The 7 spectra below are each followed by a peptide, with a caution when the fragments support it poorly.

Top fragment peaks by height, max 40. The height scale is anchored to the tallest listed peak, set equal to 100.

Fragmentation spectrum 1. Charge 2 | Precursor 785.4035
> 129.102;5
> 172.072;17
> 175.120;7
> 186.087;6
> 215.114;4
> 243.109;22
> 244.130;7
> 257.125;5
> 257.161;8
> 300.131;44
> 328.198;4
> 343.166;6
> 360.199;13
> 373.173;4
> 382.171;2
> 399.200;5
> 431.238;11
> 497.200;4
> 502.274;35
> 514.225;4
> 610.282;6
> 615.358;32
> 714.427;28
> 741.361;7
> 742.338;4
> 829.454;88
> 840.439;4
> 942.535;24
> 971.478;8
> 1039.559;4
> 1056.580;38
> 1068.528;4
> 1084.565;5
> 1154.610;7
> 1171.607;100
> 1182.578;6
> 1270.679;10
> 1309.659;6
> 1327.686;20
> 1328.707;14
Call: (+43.01)-AGAGVDNIDVIAAGQR
Est. probability: 80%
Precursor neutral mass: 1568.792 Da
Identified fragments:
> 129.102;5 "?"
> 172.072;17 "b2"
> 175.120;7 "y1"
> 186.087;6 "internal GQ"
> 215.114;4 "a3"
> 243.109;22 "b3"
> 244.130;7 "?"
> 257.125;5 "internal AGQ"
> 257.161;8 "?"
> 300.131;44 "b4"
> 328.198;4 "?"
> 343.166;6 "?"
> 360.199;13 "y3"
> 373.173;4 "?"
> 382.171;2 "?"
> 399.200;5 "b5"
> 431.238;11 "y4"
> 497.200;4 "?"
> 502.274;35 "y5"
> 514.225;4 "b6"
> 610.282;6 "?"
> 615.358;32 "y6"
> 714.427;28 "y7"
> 741.361;7 "b8"
> 742.338;4 "?"
> 829.454;88 "y8"
> 840.439;4 "?"
> 942.535;24 "y9"
> 971.478;8 "?"
> 1039.559;4 "y10-NH3"
> 1056.580;38 "y10"
> 1068.528;4 "b11"
> 1084.565;5 "?"
> 1154.610;7 "?"
> 1171.607;100 "y11"
> 1182.578;6 "?"
> 1270.679;10 "y12"
> 1309.659;6 "?"
> 1327.686;20 "?"
> 1328.707;14 "?"

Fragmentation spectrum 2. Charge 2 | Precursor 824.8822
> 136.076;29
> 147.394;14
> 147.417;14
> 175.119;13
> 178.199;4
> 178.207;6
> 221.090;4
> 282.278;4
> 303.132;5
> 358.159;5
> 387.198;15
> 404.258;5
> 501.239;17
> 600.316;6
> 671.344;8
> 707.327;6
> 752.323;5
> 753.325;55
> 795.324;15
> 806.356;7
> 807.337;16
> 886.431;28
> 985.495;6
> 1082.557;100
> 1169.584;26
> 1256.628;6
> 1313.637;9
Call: N(+0.98)GYGSSPVSQAVNPDR
Est. probability: 90%
Mods: deamidation on N1 | Chemical formula: C68H105N21O27 | Bonds covered: 11 of 15 | Protein match: Probable Ras GTPase-activating protein isoform X1 (LOC113494474, A0A7E5VK27) | Protein positions: 1071-1086 | Precursor neutral mass: 1647.750 Da
Identified fragments:
> 136.076;29 "immonium Y"
> 147.394;14 "?"
> 147.417;14 "?"
> 175.119;13 "y1"
> 178.199;4 "?"
> 178.207;6 "?"
> 221.090;4 "internal GY"
> 282.278;4 "?"
> 303.132;5 "?"
> 358.159;5 "?"
> 387.198;15 "y3"
> 404.258;5 "?"
> 501.239;17 "y4"
> 600.316;6 "y5"
> 671.344;8 "y6"
> 707.327;6 "?"
> 752.323;5 "?"
> 753.325;55 "?"
> 795.324;15 "?"
> 806.356;7 "?"
> 807.337;16 "?"
> 886.431;28 "y8"
> 985.495;6 "y9"
> 1082.557;100 "y10"
> 1169.584;26 "y11"
> 1256.628;6 "y12"
> 1313.637;9 "y13"

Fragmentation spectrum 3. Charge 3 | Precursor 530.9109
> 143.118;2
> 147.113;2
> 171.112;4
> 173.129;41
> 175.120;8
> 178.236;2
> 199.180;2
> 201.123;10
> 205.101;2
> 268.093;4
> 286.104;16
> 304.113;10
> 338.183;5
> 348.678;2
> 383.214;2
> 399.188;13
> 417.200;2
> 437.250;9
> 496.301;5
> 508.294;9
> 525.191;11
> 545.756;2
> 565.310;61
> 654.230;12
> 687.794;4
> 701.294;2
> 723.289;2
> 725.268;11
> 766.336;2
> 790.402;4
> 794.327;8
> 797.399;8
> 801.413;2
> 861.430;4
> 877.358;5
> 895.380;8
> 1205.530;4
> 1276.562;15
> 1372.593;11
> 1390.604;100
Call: SINADEAATMGAVYR with a sodium ion in place of a proton (+21.982 Da) (unlocalised)
Est. probability: 90%
Precursor neutral mass: 1589.711 Da
Identified fragments:
> 143.118;2 "internal AV-CO"
> 147.113;2 "?"
> 171.112;4 "internal AV"
> 173.129;41 "a2"
> 175.120;8 "y1"
> 178.236;2 "?"
> 199.180;2 "?"
> 201.123;10 "b2"
> 205.101;2 "?"
> 268.093;4 "?"
> 286.104;16 "?"
> 304.113;10 "?"
> 338.183;5 "y2"
> 348.678;2 "y6++"
> 383.214;2 "?"
> 399.188;13 "?"
> 417.200;2 "?"
> 437.250;9 "y3"
> 496.301;5 "?"
> 508.294;9 "y4"
> 525.191;11 "?"
> 545.756;2 "y10++"
> 565.310;61 "y5"
> 654.230;12 "?"
> 687.794;4 "?"
> 701.294;2 "?"
> 723.289;2 "b7"
> 725.268;11 "?"
> 766.336;2 "a8"
> 790.402;4 "?"
> 794.327;8 "b8"
> 797.399;8 "y7"
> 801.413;2 "?"
> 861.430;4 "?"
> 877.358;5 "b9-H2O"
> 895.380;8 "b9"
> 1205.530;4 "y11"
> 1276.562;15 "y12"
> 1372.593;11 "y13-H2O"
> 1390.604;100 "y13"

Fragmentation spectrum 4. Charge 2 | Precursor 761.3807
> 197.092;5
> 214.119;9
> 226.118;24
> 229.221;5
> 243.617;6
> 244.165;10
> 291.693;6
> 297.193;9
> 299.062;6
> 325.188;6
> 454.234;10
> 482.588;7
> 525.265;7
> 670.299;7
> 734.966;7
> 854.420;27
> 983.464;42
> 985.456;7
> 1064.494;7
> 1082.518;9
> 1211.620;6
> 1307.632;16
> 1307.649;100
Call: VNPGAVEAIC(+57.02)EHPK via the M+1 peak
Est. probability: 90%
Mods: carbamidomethylation on C10 | Chemical formula: C65H105N19O21S | Bonds covered: 5 of 13 | Protein match: Lethal(2) giant larvae protein isoform X1 (LOC113492109, A0A7E5VAA9) | Protein positions: 181-194 | Precursor neutral mass: 1520.747 Da (M+1 peak)
Identified fragments:
> 197.092;5 "b2-NH3"
> 214.119;9 "b2"
> 226.118;24 "internal PGA"
> 229.221;5 "?"
> 243.617;6 "?"
> 244.165;10 "y2"
> 291.693;6 "?"
> 297.193;9 "?"
> 299.062;6 "?"
> 325.188;6 "internal PGAV"
> 454.234;10 "internal PGAVE"
> 482.588;7 "?"
> 525.265;7 "internal PGAVEA"
> 670.299;7 "y5"
> 734.966;7 "?"
> 854.420;27 "y7"
> 983.464;42 "y8"
> 985.456;7 "?"
> 1064.494;7 "?"
> 1082.518;9 "?"
> 1211.620;6 "?"
> 1307.632;16 "?"
> 1307.649;100 "y12"

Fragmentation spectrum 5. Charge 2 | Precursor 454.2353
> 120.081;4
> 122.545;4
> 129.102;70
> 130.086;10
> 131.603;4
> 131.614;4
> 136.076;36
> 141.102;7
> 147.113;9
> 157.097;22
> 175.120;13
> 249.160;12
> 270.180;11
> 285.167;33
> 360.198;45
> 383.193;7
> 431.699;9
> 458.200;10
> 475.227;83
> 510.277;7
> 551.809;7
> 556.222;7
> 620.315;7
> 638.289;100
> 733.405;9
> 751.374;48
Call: GVLYN(+0.98)GQR
Est. probability: 99%
Mods: deamidation on N5 | Chemical formula: C39H62N12O13 | Bonds covered: 5 of 7 | Protein match: Thioredoxin domain-containing protein 11 (LOC113491964, A0A7E5V9Q6) | Protein positions: 177-184 | Precursor neutral mass: 906.456 Da
Identified fragments:
> 120.081;4 "?"
> 122.545;4 "?"
> 129.102;70 "a2"
> 130.086;10 "?"
> 131.603;4 "?"
> 131.614;4 "?"
> 136.076;36 "immonium Y"
> 141.102;7 "?"
> 147.113;9 "?"
> 157.097;22 "b2"
> 175.120;13 "y1"
> 249.160;12 "?"
> 270.180;11 "b3"
> 285.167;33 "y2-H2O"
> 360.198;45 "y3"
> 383.193;7 "?"
> 431.699;9 "?"
> 458.200;10 "y4-NH3"
> 475.227;83 "y4"
> 510.277;7 "?"
> 551.809;7 "?"
> 556.222;7 "?"
> 620.315;7 "?"
> 638.289;100 "y5"
> 733.405;9 "?"
> 751.374;48 "y6"

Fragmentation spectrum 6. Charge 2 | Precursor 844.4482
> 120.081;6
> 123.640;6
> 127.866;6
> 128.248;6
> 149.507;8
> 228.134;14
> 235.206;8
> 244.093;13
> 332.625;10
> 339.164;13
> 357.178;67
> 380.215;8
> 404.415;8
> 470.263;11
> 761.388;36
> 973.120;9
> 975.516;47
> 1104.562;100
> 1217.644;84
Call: INELLETISQLEER via the M+1 peak
Est. probability: 90%
Mods: none | Chemical formula: C72H123N19O27 | Bonds covered: 6 of 13 | Protein match: Nesprin-1-like isoform X1 (LOC113497210, A0A7E5VVT2) | Protein positions: 15548-15561 | Precursor neutral mass: 1686.882 Da (M+1 peak)
Identified fragments:
> 120.081;6 "?"
> 123.640;6 "?"
> 127.866;6 "?"
> 128.248;6 "?"
> 149.507;8 "?"
> 228.134;14 "b2"
> 235.206;8 "?"
> 244.093;13 "internal NE"
> 332.625;10 "?"
> 339.164;13 "b3-H2O"
> 357.178;67 "b3"
> 380.215;8 "?"
> 404.415;8 "?"
> 470.263;11 "b4"
> 761.388;36 "y6"
> 973.120;9 "?"
> 975.516;47 "y8"
> 1104.562;100 "y9"
> 1217.644;84 "y10"

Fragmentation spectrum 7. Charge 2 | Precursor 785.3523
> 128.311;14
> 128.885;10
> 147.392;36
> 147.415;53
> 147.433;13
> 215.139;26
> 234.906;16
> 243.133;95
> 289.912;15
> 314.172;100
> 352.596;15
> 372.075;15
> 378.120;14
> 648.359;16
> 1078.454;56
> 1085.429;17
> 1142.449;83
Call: IEALGC(+57.02)TSENM(+15.99)EAK via the M+1 peak
Est. probability: 90%
Mods: carbamidomethylation on C6 and oxidation on M11 | Chemical formula: C62H105N17O26S2 | Bonds covered: 4 of 13 | Protein match: WD repeat and HMG-box DNA-binding protein 1 (LOC113502160, A0A7E5WFA3) | Protein positions: 106-119 | Precursor neutral mass: 1568.690 Da (M+1 peak)
Identified fragments:
> 128.311;14 "?"
> 128.885;10 "?"
> 147.392;36 "?"
> 147.415;53 "?"
> 147.433;13 "?"
> 215.139;26 "a2"
> 234.906;16 "?"
> 243.133;95 "b2"
> 289.912;15 "?"
> 314.172;100 "b3"
> 352.596;15 "?"
> 372.075;15 "?"
> 378.120;14 "?"
> 648.359;16 "?"
> 1078.454;56 "y10-CH4SO"
> 1085.429;17 "y9"
> 1142.449;83 "y10"

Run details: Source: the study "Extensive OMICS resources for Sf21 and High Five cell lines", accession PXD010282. Species listed for the study: Spodoptera frugiperda and Trichoplusia ni. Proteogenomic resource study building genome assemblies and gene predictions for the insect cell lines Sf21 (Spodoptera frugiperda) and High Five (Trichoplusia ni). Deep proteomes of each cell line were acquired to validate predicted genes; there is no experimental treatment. The peptides come from proteins digested with trypsin. Charge deconvolution was applied to those fragments whose charge was readable.